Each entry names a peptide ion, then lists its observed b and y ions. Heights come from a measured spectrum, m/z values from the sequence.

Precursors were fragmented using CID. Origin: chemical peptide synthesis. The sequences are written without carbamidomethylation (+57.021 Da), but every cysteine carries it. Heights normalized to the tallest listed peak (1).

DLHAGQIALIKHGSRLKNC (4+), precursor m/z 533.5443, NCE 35
183.592 (Intensität 0.01) b3^2
230.795 (Intensität 0.01) y5^3
247.622 (Intensität 0.01) b5^2
259.806 (Intensität 0.01) y6^3
267.639 (Intensität 0.01) y4^2
278.813 (Intensität 0.01) y7^3
387.564 (Intensität 0.01) b11^3
403.711 (Intensität 0.04) b8^2
417.716 (Intensität 0.05) y7^2
421.186 (Intensität 0.02) y3
452.258 (Intensität 0.03) b13^3
481.269 (Intensität 0.02) b14^3
494.236 (Intensität 0.05) b5
503.961 (Intensität 0.10) y13^3
516.795 (Intensität 0.07) b10^2
533.302 (Intensität 0.01) b15^3
534.270 (Intensität 0.02) y4
570.997 (Intensität 0.05) b16^3
580.843 (Intensität 0.04) b11^2
622.294 (Intensität 0.42) b6
649.372 (Intensität 0.04) b12^2
663.377 (Intensität 1.00) y11^2
677.883 (Intensität 0.05) b13^2
690.372 (Intensität 0.11) y5
698.896 (Intensität 0.61) y12^2
721.399 (Intensität 0.02) b14^2
735.378 (Intensität 0.26) b7
755.438 (Intensität 0.20) y13^2
777.404 (Intensität 0.04) y6
799.450 (Intensität 0.01) b15^2
806.416 (Intensität 0.26) b8
819.467 (Intensität 0.03) y14^2
834.425 (Intensität 0.15) y7
847.978 (Intensität 0.12) y15^2
883.496 (Intensität 0.05) y16^2
919.500 (Intensität 0.13) b9
971.484 (Intensität 0.14) y8
1008.568 (Intensität 0.01) y18^2
1032.584 (Intensität 0.07) b10
1099.579 (Intensität 0.01) y9
1160.679 (Intensität 0.01) b11
1212.663 (Intensität 0.01) y10
1325.747 (Intensität 0.01) y11
1354.759 (Intensität 0.01) b13
1396.784 (Intensität 0.01) y12

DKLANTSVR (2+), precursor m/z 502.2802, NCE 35
175.119 (Intensität 0.05) y1
244.129 (Intensität 0.20) b2
274.187 (Intensität 0.03) y2
322.174 (Intensität 0.05) b6^2
324.177 (Intensität 0.01) y6^2
357.213 (Intensität 0.31) b3
361.219 (Intensität 0.08) y3
415.224 (Intensität 0.02) b8^2
428.250 (Intensität 0.16) b4
444.767 (Intensität 0.65) y8^2
462.267 (Intensität 0.17) y4
542.293 (Intensität 0.02) b5
576.310 (Intensität 0.32) y5
643.341 (Intensität 0.02) b6
647.347 (Intensität 1.00) y6
730.373 (Intensität 0.01) b7
760.431 (Intensität 0.92) y7
829.441 (Intensität 0.04) b8

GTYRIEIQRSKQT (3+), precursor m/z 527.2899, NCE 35
159.076 (Intensität 0.01) b2
232.129 (Intensität 0.01) y4^2
248.124 (Intensität 0.03) y2
296.166 (Intensität 0.01) b5^2
310.180 (Intensität 0.01) y5^2
322.140 (Intensität 0.01) b3
360.687 (Intensität 0.01) b6^2
374.209 (Intensität 0.01) y6^2
376.219 (Intensität 0.01) y3
417.229 (Intensität 0.01) b7^2
430.751 (Intensität 0.13) y7^2
463.251 (Intensität 0.02) y4
478.241 (Intensität 0.07) b4
481.259 (Intensität 0.01) b8^2
495.272 (Intensität 0.06) y8^2
551.814 (Intensität 0.02) y9^2
559.309 (Intensität 0.10) b9^2
591.325 (Intensität 0.02) b5
602.825 (Intensität 0.08) b10^2
619.352 (Intensität 0.03) y5
629.865 (Intensität 0.03) y10^2
666.873 (Intensität 1.00) b11^2
711.397 (Intensität 0.07) y11^2
720.367 (Intensität 0.20) b6
730.902 (Intensität 0.41) b12^2
747.411 (Intensität 0.04) y6
761.920 (Intensität 0.01) y12^2
833.452 (Intensität 0.03) b7
860.495 (Intensität 0.01) y7
961.510 (Intensität 0.01) b8
989.537 (Intensität 0.01) y8
1102.621 (Intensität 0.01) y9
1117.611 (Intensität 0.01) b9
1204.643 (Intensität 0.01) b10

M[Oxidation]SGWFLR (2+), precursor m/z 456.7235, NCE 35
175.119 (Intensität 0.35) y1
235.075 (Intensität 0.88) b2
288.203 (Intensität 0.31) y2
292.096 (Intensität 0.19) b3
311.179 (Intensität 0.05) y4^2
383.206 (Intensität 0.04) y6^2
435.271 (Intensität 1.00) y3
478.175 (Intensität 0.21) b4
621.351 (Intensität 0.41) y4
625.244 (Intensität 0.09) b5
678.372 (Intensität 0.79) y5
738.328 (Intensität 0.16) b6
765.404 (Intensität 0.33) y6

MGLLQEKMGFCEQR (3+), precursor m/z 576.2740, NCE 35
175.119 (Intensität 0.01) y1
189.069 (Intensität 0.06) b2
216.614 (Intensität 0.01) y3^2
296.629 (Intensität 0.03) y4^2
302.153 (Intensität 0.23) b3
303.178 (Intensität 0.09) y2
370.163 (Intensität 0.05) y5^2
398.674 (Intensität 0.03) y6^2
400.720 (Intensität 0.01) b7^2
415.237 (Intensität 0.07) b4
432.220 (Intensität 0.06) y3
464.194 (Intensität 0.04) y7^2
466.241 (Intensität 0.02) b8^2
494.751 (Intensität 0.02) b9^2
528.242 (Intensität 0.10) y8^2
543.296 (Intensität 0.07) b5
568.286 (Intensität 0.06) b10^2
592.251 (Intensität 0.30) y4
592.763 (Intensität 0.30) y9^2
648.301 (Intensität 0.39) b11^2
656.792 (Intensität 0.73) y10^2
672.339 (Intensität 0.03) b6
712.822 (Intensität 0.02) b12^2
713.334 (Intensität 0.55) y11^2
739.319 (Intensität 0.05) y5
769.876 (Intensität 0.27) y12^2
776.852 (Intensität 0.02) b13^2
796.341 (Intensität 0.10) y6
798.387 (Intensität 1.00) y13^2
800.433 (Intensität 0.07) b7
927.381 (Intensität 0.04) y7
931.474 (Intensität 0.02) b8
988.495 (Intensität 0.02) b9
1055.476 (Intensität 0.01) y8
1135.564 (Intensität 0.01) b10
1184.519 (Intensität 0.01) y9

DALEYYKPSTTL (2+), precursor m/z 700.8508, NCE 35
187.071 (Intensität 0.01) b2
233.150 (Intensität 0.06) y2
300.155 (Intensität 0.18) b3
334.197 (Intensität 0.02) y3
405.224 (Intensität 0.01) y7^2
421.229 (Intensität 0.01) y4
429.198 (Intensität 0.33) b4
442.213 (Intensität 0.01) b7^2
486.755 (Intensität 0.01) y8^2
518.282 (Intensität 0.83) y5
534.256 (Intensität 0.01) b9^2
551.277 (Intensität 0.02) y9^2
592.261 (Intensität 0.52) b5
607.819 (Intensität 0.27) y10^2
635.304 (Intensität 0.12) b11^2
643.337 (Intensität 0.02) y11^2
646.377 (Intensität 0.79) y6
755.325 (Intensität 0.90) b6
809.440 (Intensität 1.00) y7
883.420 (Intensität 0.45) b7
972.504 (Intensität 0.96) y8
980.472 (Intensität 0.01) b8
1067.504 (Intensität 0.05) b9
1101.546 (Intensität 0.37) y9
1168.552 (Intensität 0.21) b10
1214.630 (Intensität 0.01) y10
1269.600 (Intensität 0.04) b11
1285.667 (Intensität 0.01) y11

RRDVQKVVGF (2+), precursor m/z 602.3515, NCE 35
223.108 (Intensität 0.13) y2
275.173 (Intensität 0.01) y5^2
313.210 (Intensität 0.12) b2
322.176 (Intensität 0.04) y3
328.185 (Intensität 0.05) b5^2
339.203 (Intensität 0.03) y6^2
388.737 (Intensität 0.01) y7^2
392.233 (Intensität 0.30) b6^2
421.245 (Intensität 0.04) y4
428.236 (Intensität 0.29) b3
441.767 (Intensität 0.20) b7^2
446.250 (Intensität 0.05) y8^2
491.301 (Intensität 0.56) b8^2
519.812 (Intensität 1.00) b9^2
524.301 (Intensität 0.14) y9^2
527.305 (Intensität 0.19) b4
549.340 (Intensität 0.25) y5
655.363 (Intensität 0.07) b5
677.398 (Intensität 0.02) y6
776.466 (Intensität 0.20) y7
783.458 (Intensität 0.02) b6
882.527 (Intensität 0.01) b7
891.493 (Intensität 0.08) y8
981.595 (Intensität 0.01) b8
1038.617 (Intensität 0.04) b9
1047.595 (Intensität 0.02) y9

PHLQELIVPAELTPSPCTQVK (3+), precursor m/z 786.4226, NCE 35
235.119 (Intensität 0.01) b2
246.181 (Intensität 0.01) y2
303.156 (Intensität 0.01) b5^2
318.163 (Intensität 0.01) y5^2
348.203 (Intensität 0.01) b3
366.689 (Intensität 0.03) y6^2
374.240 (Intensität 0.01) y3
410.205 (Intensität 0.01) y7^2
416.240 (Intensität 0.02) b7^2
458.731 (Intensität 0.18) y8^2
465.774 (Intensität 0.01) b8^2
475.287 (Intensität 0.01) y4
476.262 (Intensität 0.01) b4
509.255 (Intensität 0.06) y9^2
514.300 (Intensität 0.01) b9^2
605.304 (Intensität 0.01) b5
614.340 (Intensität 0.11) b11^2
630.319 (Intensität 0.01) y11^2
635.318 (Intensität 0.01) y5
665.837 (Intensität 0.01) y12^2
670.882 (Intensität 0.23) b12^2
714.364 (Intensität 0.16) y13^2
718.388 (Intensität 0.02) b6
721.406 (Intensität 1.00) b13^2
732.371 (Intensität 0.09) y6
763.898 (Intensität 0.07) y14^2
813.448 (Intensität 0.04) b15^2
819.403 (Intensität 0.03) y7
820.440 (Intensität 0.02) y15^2
831.472 (Intensität 0.08) b7
876.982 (Intensität 0.01) y16^2
916.456 (Intensität 0.89) y8
930.541 (Intensität 0.30) b8
941.503 (Intensität 0.01) y17^2
941.990 (Intensität 0.01) b17^2
992.514 (Intensität 0.01) b18^2
1005.532 (Intensität 0.01) y18^2
1017.503 (Intensität 0.14) y9
1027.594 (Intensität 0.01) b9
1056.543 (Intensität 0.03) b19^2
1062.074 (Intensität 0.01) y19^2
1098.631 (Intensität 0.01) b10
1106.078 (Intensität 0.11) b20^2
1130.587 (Intensität 0.03) y10
1130.604 (Intensität 0.03) y20^2
1227.673 (Intensität 0.03) b11
1259.630 (Intensität 0.01) y11
1330.667 (Intensität 0.01) y12
1340.757 (Intensität 0.02) b12
1427.720 (Intensität 0.01) y13
1441.805 (Intensität 0.06) b13
1526.788 (Intensität 0.01) y14
1625.890 (Intensität 0.01) b15

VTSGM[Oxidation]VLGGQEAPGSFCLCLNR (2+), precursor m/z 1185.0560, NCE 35
345.177 (Intensität 0.01) b4
402.246 (Intensität 0.01) y3
492.212 (Intensität 0.01) b5
562.277 (Intensität 0.04) y4
591.281 (Intensität 0.02) b6
647.805 (Intensität 0.01) y11^2
675.361 (Intensität 0.03) y5
704.365 (Intensität 0.04) b7
712.326 (Intensität 0.01) y12^2
761.386 (Intensität 0.01) b8
776.356 (Intensität 0.01) y13^2
804.867 (Intensität 0.01) y14^2
818.408 (Intensität 0.02) b9
833.377 (Intensität 0.01) y15^2
835.391 (Intensität 0.11) y6
889.919 (Intensität 0.01) y16^2
939.453 (Intensität 0.01) y17^2
946.466 (Intensität 0.06) b10
982.460 (Intensität 0.07) y7
1012.971 (Intensität 0.02) y18^2
1041.482 (Intensität 0.02) y19^2
1069.492 (Intensität 0.03) y8
1075.509 (Intensität 0.11) b11
1084.998 (Intensität 0.09) y20^2
1126.513 (Intensität 0.03) y9
1135.522 (Intensität 0.02) y21^2
1146.546 (Intensität 0.37) b12
1223.566 (Intensität 1.00) y10
1243.599 (Intensität 0.01) b13
1294.603 (Intensität 0.25) y11
1300.620 (Intensität 0.02) b14
1387.652 (Intensität 0.02) b15
1423.646 (Intensität 0.11) y12
1534.721 (Intensität 0.04) b16
1551.704 (Intensität 0.03) y13
1608.726 (Intensität 0.07) y14
1665.747 (Intensität 0.22) y15
1694.751 (Intensität 0.02) b17
1778.831 (Intensität 0.09) y16
1807.835 (Intensität 0.03) b18
1877.900 (Intensität 0.02) y17
1967.866 (Intensität 0.01) b19